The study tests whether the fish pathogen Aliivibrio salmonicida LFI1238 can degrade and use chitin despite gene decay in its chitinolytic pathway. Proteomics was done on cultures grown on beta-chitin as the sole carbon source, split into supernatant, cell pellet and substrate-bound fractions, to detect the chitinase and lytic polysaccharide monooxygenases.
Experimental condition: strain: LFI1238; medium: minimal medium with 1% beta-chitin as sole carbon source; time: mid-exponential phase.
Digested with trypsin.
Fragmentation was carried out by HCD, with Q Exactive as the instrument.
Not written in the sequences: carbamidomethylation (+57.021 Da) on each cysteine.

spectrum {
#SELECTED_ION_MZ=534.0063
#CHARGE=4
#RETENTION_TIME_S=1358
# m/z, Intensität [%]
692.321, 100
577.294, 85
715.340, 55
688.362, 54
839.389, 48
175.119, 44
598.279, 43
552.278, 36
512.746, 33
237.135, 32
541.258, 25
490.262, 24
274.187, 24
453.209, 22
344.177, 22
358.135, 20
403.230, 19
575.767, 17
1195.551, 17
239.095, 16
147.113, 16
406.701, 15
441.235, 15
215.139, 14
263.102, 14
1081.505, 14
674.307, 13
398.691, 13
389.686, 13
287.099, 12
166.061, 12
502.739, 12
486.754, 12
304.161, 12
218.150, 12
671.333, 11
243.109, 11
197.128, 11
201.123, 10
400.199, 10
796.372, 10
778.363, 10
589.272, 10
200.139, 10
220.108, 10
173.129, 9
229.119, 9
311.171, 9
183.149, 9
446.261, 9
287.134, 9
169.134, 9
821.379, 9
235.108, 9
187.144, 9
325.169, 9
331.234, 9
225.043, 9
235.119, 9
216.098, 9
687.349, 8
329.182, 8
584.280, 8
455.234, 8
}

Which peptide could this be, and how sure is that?
VHYHGTTIDGNVFDSSVER (firm, 99%)

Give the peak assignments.
y1 at 175.119, TI-28 internal at 187.144, TI-18 internal at 197.128, ID-28 internal at 201.123, TI internal at 215.139, ID internal at 229.119, FD-28 internal at 235.108, b2 at 237.135, FD internal at 263.102, DGN internal at 287.099, y2-17 at 287.134, y2 at 304.161, b7-18^2 at 389.686, b7^2 at 398.691, b3 at 400.199, y3 at 403.230, b8^2 at 455.234, y4 at 490.262, b9^2 at 512.746, b10^2 at 541.258, y5 at 577.294, b11-18^2 at 589.272, b11^2 at 598.279, y6-18 at 674.307, y6 at 692.321, b7-18 at 778.363, b7 at 796.372, y7-18 at 821.379, y7 at 839.389, b10 at 1081.505, b11 at 1195.551

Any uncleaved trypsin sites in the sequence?
No.

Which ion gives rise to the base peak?
The signal at m/z 692.321 is annotated y6: the last 6 residues (DSSVER), charge 1+.